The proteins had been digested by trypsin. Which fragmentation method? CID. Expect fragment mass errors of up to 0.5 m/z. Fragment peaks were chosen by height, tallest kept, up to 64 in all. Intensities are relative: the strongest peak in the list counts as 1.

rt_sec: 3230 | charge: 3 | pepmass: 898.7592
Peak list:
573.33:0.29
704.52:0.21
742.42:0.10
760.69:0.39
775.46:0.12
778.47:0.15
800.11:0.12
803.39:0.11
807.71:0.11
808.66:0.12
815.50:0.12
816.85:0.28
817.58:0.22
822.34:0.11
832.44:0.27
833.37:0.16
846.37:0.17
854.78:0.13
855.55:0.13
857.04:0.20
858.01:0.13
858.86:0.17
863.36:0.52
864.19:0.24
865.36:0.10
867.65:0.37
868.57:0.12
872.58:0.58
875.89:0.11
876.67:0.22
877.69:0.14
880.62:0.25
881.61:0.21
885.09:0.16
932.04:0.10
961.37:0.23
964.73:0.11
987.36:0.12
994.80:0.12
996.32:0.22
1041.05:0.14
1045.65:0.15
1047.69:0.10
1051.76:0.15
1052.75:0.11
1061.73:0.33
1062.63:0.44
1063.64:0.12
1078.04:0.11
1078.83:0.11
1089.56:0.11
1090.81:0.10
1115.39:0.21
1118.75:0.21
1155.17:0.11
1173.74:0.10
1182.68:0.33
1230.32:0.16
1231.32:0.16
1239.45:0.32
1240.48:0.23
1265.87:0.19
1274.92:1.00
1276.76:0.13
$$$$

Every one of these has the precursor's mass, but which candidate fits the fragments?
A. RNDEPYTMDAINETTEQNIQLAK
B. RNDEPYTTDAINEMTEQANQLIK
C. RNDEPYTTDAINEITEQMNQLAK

C; RNDEPYTTDAINEITEQMNQLAK. Counting the matched b and y ions gives 10 for A, 7 for B and 20 for C.

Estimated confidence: 99%
Ions assigned: 573.33 (y5) | 704.52 (y6) | 760.69 (b13²⁺) | 775.46 (b6) | 815.50 (y7-NH3) | 816.85 (b14²⁺) | 832.44 (y7) | 833.37 (y7 13C) | 867.65 (b15²⁺) | 932.04 (b16²⁺) | 961.37 (y8) | 996.32 (b17²⁺) | 1061.73 (b18²⁺) | 1062.63 (y9) | 1063.64 (y9 13C) | 1118.75 (b19²⁺) | 1155.17 (y20²⁺) | 1182.68 (b20²⁺) | 1239.45 (b21²⁺) | 1274.92 (b22²⁺) | 1276.76 (b11)